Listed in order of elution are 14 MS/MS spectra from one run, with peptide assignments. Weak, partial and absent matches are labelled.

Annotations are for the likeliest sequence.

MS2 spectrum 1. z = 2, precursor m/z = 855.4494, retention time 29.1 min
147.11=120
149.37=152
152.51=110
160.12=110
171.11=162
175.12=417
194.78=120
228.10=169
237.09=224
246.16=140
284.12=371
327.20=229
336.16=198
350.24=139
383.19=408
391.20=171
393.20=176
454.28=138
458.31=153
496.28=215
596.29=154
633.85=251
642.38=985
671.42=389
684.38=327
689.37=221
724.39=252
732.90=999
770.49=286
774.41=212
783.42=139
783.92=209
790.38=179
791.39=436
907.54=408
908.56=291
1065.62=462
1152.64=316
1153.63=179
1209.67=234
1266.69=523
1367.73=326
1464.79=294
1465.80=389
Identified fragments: {"175.12": "y1 +R", "246.16": "y2 +A", "458.31": "y4 +VL", "1065.62": "y10", "1152.64": "y11 +S", "1209.67": "y12 +G", "1266.69": "y13 +G", "633.85": "y13^2", "1367.73": "y14 +T", "684.38": "y14^2", "1464.79": "y15 +P", "732.90": "y15^2", "783.42": "y16^2 +T", "774.41": "y16-18^2", "228.10": "b3-18", "327.20": "int. VNL", "783.92": "y16^2 13C", "1465.80": "y15 13C"}
Call: GSTPTGGSGSHVNLVLAR
Assignment confidence: 99%
Close rivals: n/a
Modified residues: none | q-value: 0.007

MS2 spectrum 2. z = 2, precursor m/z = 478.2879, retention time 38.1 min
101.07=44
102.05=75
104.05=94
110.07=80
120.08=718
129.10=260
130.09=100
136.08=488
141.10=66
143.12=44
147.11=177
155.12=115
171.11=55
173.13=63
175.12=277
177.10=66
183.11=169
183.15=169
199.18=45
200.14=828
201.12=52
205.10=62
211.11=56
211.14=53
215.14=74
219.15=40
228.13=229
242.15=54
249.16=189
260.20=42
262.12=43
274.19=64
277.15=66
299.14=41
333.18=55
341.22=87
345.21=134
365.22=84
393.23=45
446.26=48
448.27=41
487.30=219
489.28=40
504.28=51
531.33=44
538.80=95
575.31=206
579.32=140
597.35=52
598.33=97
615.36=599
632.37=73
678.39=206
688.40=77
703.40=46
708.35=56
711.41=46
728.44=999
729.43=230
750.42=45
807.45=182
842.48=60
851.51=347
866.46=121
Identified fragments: {"175.12": "y1 +R", "274.19": "y2 +V", "487.30": "y4 +NV", "615.36": "y5 +Q", "728.44": "y6 +L", "228.13": "b2 +NL", "341.22": "b3 +L", "598.33": "y5-17", "711.41": "y6-17", "211.11": "b2-17", "200.14": "a2", "101.07": "imm(Q)"}
Call: NLLQNVVR
Assignment confidence: 85%
Close rivals: n/a
Modified residues: none | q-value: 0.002

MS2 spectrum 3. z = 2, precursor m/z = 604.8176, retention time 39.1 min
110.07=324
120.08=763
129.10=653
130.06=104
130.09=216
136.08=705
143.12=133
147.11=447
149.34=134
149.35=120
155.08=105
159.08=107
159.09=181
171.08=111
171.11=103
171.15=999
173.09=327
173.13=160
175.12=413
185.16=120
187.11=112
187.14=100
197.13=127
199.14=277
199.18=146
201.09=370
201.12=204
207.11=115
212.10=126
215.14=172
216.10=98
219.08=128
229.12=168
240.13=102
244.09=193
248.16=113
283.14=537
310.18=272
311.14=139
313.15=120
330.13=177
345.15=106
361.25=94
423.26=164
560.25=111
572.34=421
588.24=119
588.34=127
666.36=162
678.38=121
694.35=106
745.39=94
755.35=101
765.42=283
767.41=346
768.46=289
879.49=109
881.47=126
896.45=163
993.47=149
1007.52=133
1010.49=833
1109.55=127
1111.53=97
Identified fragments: none
Call: no peptide assigned

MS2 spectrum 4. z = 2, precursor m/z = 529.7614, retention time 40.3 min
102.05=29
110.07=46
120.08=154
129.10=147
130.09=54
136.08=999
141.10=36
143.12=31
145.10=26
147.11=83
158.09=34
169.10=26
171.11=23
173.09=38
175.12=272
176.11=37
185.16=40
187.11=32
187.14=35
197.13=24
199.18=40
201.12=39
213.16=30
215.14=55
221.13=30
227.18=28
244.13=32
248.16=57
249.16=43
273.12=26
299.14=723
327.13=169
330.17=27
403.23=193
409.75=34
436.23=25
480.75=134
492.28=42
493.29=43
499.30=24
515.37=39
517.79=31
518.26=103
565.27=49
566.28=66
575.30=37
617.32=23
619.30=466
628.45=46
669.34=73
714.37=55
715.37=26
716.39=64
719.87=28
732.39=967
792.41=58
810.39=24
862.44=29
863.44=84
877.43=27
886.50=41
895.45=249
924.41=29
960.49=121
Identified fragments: {"175.12": "y1 +R", "403.23": "y3 +LD", "518.26": "y4 +D", "619.30": "y5 +T", "732.39": "y6 +L", "895.45": "y7 +Y", "327.13": "b2 +YY", "158.09": "y1-17", "273.12": "y2-17", "714.37": "y6-18", "715.37": "y6-17", "299.14": "a2", "187.14": "int. LT-28", "197.13": "int. LT-18", "215.14": "int. LT", "330.17": "int. LTD", "136.08": "imm(Y)"}
Call: YYLTDLDR
Assignment confidence: 95%
Close rivals: n/a
Modified residues: none

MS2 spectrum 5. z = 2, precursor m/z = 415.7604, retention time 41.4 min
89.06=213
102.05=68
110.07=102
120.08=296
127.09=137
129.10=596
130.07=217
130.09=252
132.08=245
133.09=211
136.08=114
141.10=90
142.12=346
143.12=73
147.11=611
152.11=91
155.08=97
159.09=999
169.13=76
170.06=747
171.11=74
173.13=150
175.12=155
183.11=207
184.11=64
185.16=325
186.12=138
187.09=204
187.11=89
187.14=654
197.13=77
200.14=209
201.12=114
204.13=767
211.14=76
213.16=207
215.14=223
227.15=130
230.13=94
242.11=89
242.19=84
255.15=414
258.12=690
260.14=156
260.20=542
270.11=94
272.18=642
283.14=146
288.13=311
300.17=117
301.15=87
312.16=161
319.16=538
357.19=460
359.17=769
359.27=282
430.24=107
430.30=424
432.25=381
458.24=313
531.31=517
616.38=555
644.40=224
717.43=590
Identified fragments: {"147.11": "y1 +K", "260.20": "y2 +I", "359.27": "y3 +V", "430.30": "y4 +A", "616.38": "y5 +W", "717.43": "y6 +T", "215.14": "b2 +IT", "129.10": "y1-18", "130.09": "y1-17", "242.19": "y2-18", "197.13": "b2-18", "187.14": "a2", "357.19": "int. WAV", "359.17": "int. TWA", "458.24": "int. TWAV", "159.09": "imm(W)"}
Call: ITWAVIK
Assignment confidence: 95%
Close rivals: n/a
Modified residues: none | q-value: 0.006

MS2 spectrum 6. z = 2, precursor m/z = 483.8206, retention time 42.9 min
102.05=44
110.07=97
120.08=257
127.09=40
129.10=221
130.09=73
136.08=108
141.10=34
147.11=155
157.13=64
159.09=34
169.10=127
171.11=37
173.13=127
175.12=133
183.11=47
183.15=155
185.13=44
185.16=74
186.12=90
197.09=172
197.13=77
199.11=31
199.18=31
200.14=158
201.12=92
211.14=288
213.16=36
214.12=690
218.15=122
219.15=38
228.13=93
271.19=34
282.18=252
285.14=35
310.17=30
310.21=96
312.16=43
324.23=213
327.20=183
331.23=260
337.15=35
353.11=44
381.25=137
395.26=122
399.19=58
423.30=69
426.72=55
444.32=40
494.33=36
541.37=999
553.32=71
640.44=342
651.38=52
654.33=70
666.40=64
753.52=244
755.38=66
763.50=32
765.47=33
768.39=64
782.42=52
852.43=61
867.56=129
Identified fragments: {"147.11": "y1 +K", "218.15": "y2 +A", "331.23": "y3 +L", "444.32": "y4 +I", "541.37": "y5 +P", "271.19": "y5^2", "640.44": "y6 +V", "753.52": "y7 +I", "867.56": "y8 +N", "214.12": "b2 +VN", "327.20": "b3 +I", "129.10": "y1-18", "130.09": "y1-17", "200.14": "y2-18", "201.12": "y2-17", "197.09": "b2-17", "310.17": "b3-17", "186.12": "a2", "157.13": "int. LA-28", "183.15": "int. PI-28", "185.13": "int. LA", "185.16": "int. IV-28", "197.13": "int. VP", "211.14": "int. PI", "213.16": "int. IV", "228.13": "int. NI", "310.21": "int. IVP", "324.23": "int. PIL", "395.26": "int. PILA", "423.30": "int. IVPI"}
Call: VNIVPILAK
Assignment confidence: 35%
Close rivals: VNIVPLIAK [30%]; VNIVPIIAK [30%]

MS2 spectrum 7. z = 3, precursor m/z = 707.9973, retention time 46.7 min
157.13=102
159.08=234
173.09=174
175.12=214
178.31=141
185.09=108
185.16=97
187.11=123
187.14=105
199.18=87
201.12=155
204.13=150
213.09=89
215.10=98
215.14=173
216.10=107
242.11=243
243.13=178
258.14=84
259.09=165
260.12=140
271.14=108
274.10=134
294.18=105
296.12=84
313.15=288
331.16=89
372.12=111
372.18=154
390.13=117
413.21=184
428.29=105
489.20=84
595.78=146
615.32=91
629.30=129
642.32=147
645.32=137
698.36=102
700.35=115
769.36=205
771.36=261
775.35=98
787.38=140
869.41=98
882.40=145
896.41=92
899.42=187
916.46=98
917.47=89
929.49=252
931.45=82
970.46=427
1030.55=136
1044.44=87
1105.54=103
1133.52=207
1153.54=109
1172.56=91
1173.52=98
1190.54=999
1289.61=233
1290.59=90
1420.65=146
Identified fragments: none
Call: unassigned

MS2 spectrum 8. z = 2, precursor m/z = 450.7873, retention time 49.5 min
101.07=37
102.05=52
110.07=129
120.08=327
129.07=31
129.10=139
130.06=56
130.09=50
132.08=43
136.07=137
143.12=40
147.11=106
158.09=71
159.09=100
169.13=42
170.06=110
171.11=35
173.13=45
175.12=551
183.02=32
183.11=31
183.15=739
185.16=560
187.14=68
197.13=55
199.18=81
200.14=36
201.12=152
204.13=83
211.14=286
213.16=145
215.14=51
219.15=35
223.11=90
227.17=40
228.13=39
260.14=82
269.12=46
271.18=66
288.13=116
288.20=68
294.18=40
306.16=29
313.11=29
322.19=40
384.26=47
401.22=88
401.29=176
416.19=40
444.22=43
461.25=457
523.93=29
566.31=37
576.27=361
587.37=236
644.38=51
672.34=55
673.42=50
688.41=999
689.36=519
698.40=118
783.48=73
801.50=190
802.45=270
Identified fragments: {"175.12": "y1 +R", "288.20": "y2 +I", "401.29": "y3 +L", "587.37": "y4 +W", "688.41": "y5 +T", "801.50": "y6 +L", "213.16": "b2 +VL", "158.09": "y1-17", "271.18": "y2-17", "384.26": "y3-17", "783.48": "y6-18", "185.16": "a2", "401.22": "int. LTW", "159.09": "imm(W)"}
Call: VLTWLIR
Assignment confidence: 95%
Close rivals: n/a
Modified residues: none | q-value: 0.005

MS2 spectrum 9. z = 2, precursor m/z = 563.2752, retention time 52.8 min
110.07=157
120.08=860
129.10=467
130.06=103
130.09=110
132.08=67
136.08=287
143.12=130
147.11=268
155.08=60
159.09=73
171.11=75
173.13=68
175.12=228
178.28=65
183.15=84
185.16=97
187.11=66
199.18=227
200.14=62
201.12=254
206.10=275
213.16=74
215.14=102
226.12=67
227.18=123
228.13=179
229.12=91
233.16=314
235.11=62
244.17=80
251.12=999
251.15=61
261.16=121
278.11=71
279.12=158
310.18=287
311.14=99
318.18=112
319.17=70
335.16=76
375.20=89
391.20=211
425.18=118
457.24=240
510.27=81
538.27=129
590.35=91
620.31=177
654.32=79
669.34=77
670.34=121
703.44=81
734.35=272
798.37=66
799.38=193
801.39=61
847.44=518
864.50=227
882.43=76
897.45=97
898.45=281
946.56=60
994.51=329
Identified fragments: {"147.11": "y1 +K", "310.18": "y2 +Y", "457.24": "y3 +F", "620.31": "y4 +Y", "734.35": "y5 +N", "847.44": "y6 +L", "994.51": "y7 +F", "279.12": "b2 +MF", "129.10": "y1-18", "130.09": "y1-17", "798.37": "b6-18", "251.12": "a2", "200.14": "int. LN-28", "228.13": "int. LN", "233.16": "int. FL-28", "261.16": "int. FL", "278.11": "int. NY", "311.14": "int. YF", "375.20": "int. FLN", "391.20": "int. LNY", "425.18": "int. NYF", "538.27": "int. FLNY", "120.08": "imm(F)", "136.08": "imm(Y)"}
Call: MFLNYFYK
Assignment confidence: 99%
Close rivals: n/a
Modified residues: none | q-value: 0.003

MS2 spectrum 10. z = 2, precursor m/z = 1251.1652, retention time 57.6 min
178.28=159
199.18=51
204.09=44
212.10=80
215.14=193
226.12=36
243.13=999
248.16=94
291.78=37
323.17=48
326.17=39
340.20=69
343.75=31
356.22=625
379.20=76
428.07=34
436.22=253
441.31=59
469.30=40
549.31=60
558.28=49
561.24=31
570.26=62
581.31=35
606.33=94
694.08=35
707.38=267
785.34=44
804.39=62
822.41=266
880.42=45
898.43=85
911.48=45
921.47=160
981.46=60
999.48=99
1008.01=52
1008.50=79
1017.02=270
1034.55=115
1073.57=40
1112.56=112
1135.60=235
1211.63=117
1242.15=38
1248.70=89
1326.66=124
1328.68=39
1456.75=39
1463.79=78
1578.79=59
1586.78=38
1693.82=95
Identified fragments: {"248.16": "y2 +TK", "379.20": "y3 +M", "436.22": "y4 +G", "549.31": "y5 +I", "606.33": "y6 +G", "707.38": "y7 +T", "822.41": "y8 +D", "1073.57": "y20^2", "243.13": "b2 +IE", "356.22": "b3 +L", "804.39": "y8-18", "215.14": "a2", "1242.15": "precursor-18^2", "212.10": "int. PN", "340.20": "int. PNK", "441.31": "int. LTIL", "570.26": "int. PNKDD"}
Call: IELVPNKDDNTLTILDTGIGMTK
Assignment confidence: 90%
Close rivals: n/a
Modified residues: none | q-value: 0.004

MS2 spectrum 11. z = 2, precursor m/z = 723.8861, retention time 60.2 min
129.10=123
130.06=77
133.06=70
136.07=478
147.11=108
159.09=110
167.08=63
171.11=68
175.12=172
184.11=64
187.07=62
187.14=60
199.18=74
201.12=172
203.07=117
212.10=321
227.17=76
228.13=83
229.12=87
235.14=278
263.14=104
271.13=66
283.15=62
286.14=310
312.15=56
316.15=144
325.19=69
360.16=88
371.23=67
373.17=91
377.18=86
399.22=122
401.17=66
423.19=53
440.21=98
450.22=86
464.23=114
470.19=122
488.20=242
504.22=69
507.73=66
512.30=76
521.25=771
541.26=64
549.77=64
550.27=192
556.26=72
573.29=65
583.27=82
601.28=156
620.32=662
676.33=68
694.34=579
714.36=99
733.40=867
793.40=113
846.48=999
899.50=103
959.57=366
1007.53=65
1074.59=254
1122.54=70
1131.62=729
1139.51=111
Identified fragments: {"175.12": "y1 +R", "464.23": "y4 +GMT", "521.25": "y5 +G", "620.32": "y6 +V", "733.40": "y7 +L", "846.48": "y8 +L", "959.57": "y9 +I", "1074.59": "y10 +D", "1131.62": "y11 +G", "203.07": "b2 +SD", "316.15": "b3 +I", "373.17": "b4 +G", "488.20": "b5 +D", "601.28": "b6 +I", "714.36": "b7 +L", "504.22": "y5-17", "470.19": "b5-18", "583.27": "b6-18", "573.29": "a6", "171.11": "int. IG", "199.18": "int. IL-28", "201.12": "int. DI-28", "227.17": "int. IL", "229.12": "int. DI", "286.14": "int. DIG", "399.22": "int. IGDI", "401.17": "int. DIGD"}
Call: SDIGDILLVGGMTR
Assignment confidence: 99%
Close rivals: n/a
Modified residues: none | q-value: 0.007

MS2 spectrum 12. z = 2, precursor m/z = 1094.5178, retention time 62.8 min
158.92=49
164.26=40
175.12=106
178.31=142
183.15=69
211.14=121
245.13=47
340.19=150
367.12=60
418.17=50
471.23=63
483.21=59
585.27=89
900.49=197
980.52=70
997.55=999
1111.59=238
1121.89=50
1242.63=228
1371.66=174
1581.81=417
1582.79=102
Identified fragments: none
Call: no confident match

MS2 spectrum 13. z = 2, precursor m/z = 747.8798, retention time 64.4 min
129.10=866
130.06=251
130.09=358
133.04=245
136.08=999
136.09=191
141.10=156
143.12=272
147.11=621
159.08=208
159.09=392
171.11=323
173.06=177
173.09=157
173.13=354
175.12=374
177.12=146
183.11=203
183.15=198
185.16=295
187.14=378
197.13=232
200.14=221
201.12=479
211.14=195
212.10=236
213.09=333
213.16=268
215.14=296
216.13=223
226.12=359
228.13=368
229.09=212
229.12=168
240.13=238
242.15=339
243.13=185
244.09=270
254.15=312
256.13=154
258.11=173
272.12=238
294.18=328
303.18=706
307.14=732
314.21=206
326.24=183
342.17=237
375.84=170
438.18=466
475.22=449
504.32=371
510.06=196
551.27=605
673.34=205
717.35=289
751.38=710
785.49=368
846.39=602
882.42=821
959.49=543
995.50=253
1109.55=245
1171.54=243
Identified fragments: {"147.11": "y1 +K", "307.14": "y2 +C[Carbamidomethyl]", "438.18": "y3 +M", "551.27": "y4 +L", "751.38": "y6 +SI", "882.42": "y7 +M", "995.50": "y8 +L", "1109.55": "y9 +N", "159.08": "b2 +AS", "129.10": "y1-18", "130.09": "y1-17", "254.15": "b3-18", "314.21": "int. SIL", "342.17": "int. LNN", "133.04": "imm(C(cam))"}
Call: ASLNNLMSILMC[Carbamidomethyl]K
Assignment confidence: 99%
Close rivals: n/a
Modified residues: carbamidomethylation on C12 | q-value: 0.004

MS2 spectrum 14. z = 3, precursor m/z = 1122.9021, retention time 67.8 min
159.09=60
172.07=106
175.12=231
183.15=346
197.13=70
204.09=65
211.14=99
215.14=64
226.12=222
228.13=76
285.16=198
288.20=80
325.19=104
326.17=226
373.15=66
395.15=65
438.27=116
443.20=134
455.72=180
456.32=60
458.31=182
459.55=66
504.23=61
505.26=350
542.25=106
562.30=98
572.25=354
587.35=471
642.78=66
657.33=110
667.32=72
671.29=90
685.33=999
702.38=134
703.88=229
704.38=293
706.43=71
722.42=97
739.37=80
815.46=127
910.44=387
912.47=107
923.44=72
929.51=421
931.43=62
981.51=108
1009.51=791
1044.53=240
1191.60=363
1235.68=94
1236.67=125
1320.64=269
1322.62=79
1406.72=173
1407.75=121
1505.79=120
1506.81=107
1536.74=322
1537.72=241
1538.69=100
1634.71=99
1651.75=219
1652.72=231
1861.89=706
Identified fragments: none
Call: no reliable match

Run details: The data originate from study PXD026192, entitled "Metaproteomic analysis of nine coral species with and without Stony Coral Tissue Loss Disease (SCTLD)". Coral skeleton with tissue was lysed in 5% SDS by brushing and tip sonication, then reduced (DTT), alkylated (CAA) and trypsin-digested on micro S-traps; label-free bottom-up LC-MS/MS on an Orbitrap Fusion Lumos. Conditions of this sample: organism: Dichocoenia stokesii; material: coral nubbin (tissue with skeleton). Digestion was done with trypsin. Instrument used: Orbitrap Fusion Lumos.